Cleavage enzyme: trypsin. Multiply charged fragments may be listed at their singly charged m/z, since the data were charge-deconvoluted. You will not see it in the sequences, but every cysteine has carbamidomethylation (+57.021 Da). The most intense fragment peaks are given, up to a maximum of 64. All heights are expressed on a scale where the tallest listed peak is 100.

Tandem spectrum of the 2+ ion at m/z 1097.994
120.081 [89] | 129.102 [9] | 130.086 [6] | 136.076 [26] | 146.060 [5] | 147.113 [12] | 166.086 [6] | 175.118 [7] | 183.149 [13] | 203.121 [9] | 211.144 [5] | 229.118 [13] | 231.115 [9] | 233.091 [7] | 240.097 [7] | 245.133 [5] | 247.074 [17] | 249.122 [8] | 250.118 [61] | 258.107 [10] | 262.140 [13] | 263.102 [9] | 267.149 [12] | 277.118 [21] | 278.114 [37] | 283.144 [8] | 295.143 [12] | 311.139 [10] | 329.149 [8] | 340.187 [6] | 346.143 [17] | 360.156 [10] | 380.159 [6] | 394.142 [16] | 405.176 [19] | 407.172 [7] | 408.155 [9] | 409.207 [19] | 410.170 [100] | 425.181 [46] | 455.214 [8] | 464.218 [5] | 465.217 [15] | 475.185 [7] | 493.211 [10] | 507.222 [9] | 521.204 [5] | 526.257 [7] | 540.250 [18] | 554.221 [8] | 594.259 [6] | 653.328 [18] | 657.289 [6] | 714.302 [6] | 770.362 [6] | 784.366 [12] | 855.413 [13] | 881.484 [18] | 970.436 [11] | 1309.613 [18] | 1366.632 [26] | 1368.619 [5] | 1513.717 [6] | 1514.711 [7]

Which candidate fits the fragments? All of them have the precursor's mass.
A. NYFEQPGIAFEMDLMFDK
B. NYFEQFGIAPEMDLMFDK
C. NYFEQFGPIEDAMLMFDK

C, i.e. NYFEQFGPIEDAMLMFDK. Matched ions (b and y): 9 for A, 11 for B and 14 for C.

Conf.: firm
Explained peaks: 120.081 -> immonium F | 250.118 -> a_2 | 425.181 -> b_3 | 278.114 -> b_2 | 1366.632 -> y_12 | 136.076 -> immonium Y | 277.118 -> int FE | 409.207 -> y_3 | 405.176 -> int FEQ | 653.328 -> y_5 | 1309.613 -> y_11 | 540.250 -> y_4 | 394.142 -> int MFD | 262.140 -> y_2 | 855.413 -> y_7 | 183.149 -> int PI-28 | 147.113 -> y_1 | 784.366 -> y_6 | 970.436 -> y_8 | 258.107 -> int EQ | 311.139 -> int YF | 263.102 -> int FD | 129.102 -> y_1-18 | 408.155 -> b_3-17 | 554.221 -> b_4 | 283.144 -> int YF-28 | 455.214 -> int PIED | 249.122 -> int FE-28 | 240.097 -> int EQ-18 | 1514.711 -> y_13+i | 407.172 -> b_3-18 | 130.086 -> y_1-17 | 1513.717 -> y_13 | 340.187 -> int PIE | 657.289 -> int PIEDAM | 211.144 -> int PI | 245.133 -> int ML